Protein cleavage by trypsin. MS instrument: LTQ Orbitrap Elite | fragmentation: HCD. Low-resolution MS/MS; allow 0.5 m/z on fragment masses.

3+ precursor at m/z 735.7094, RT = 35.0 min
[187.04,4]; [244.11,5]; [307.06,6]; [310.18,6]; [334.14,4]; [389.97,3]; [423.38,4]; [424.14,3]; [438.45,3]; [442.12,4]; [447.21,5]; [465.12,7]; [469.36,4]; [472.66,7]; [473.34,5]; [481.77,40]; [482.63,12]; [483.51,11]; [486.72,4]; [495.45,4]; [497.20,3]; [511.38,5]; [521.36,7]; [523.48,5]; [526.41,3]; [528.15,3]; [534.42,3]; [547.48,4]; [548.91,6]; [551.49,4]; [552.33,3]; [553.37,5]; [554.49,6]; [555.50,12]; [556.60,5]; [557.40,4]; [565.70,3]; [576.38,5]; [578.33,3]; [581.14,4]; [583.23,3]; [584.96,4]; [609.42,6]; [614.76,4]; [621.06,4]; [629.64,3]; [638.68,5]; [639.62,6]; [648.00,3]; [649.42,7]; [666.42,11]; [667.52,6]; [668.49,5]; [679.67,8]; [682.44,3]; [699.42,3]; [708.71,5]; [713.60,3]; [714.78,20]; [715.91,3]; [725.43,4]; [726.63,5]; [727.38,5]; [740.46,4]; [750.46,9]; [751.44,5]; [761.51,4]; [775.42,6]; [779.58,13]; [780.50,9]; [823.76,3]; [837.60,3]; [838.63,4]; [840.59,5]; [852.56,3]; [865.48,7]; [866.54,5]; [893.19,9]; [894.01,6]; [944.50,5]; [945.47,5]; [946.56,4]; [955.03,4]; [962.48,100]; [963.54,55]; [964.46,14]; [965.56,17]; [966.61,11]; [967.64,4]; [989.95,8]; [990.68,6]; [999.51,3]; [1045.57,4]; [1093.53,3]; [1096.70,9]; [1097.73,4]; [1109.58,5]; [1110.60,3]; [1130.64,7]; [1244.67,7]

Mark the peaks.
521.36 [y5]; 750.46 [y7 +TQ]; 865.48 [y8 +D]; 962.48 [y9 +P]; 481.77 [y9^2+]; 1109.58 [y10 +M[Oxidation]]; 555.50 [y10^2+]; 553.37 [b5]; 666.42 [b6 +I]; 779.58 [b7 +I]; 965.56 [b9 +GE]; 1096.70 [b10 +M]; 548.91 [b10^2+]; 944.50 [y9-18]; 667.52 [b6 isotope]; 751.44 [y7 isotope]; 963.54 [y9 isotope]; 966.61 [b9 isotope]; 1097.73 [b10 isotope]; 1110.60 [y10 isotope]

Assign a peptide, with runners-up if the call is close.
- LDKPVIIGEMM[Oxidation]PDTQSSSLK (prob. 90%)
- LDKPVIIGEM[Oxidation]MPDTQSSSLK (prob. 10%)
The site of the modification is ambiguous.

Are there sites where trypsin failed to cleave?
Zero missed sites.

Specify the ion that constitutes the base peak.
For m/z 962.48, the assignment is y9: the last 9 residues (PDTQSSSLK), charge 1+.

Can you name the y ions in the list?
y5, y7, y8, y9 and y10.

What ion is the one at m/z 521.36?
Ion y5 is the peak at m/z 521.36: the last 5 residues (SSSLK), charge 1+.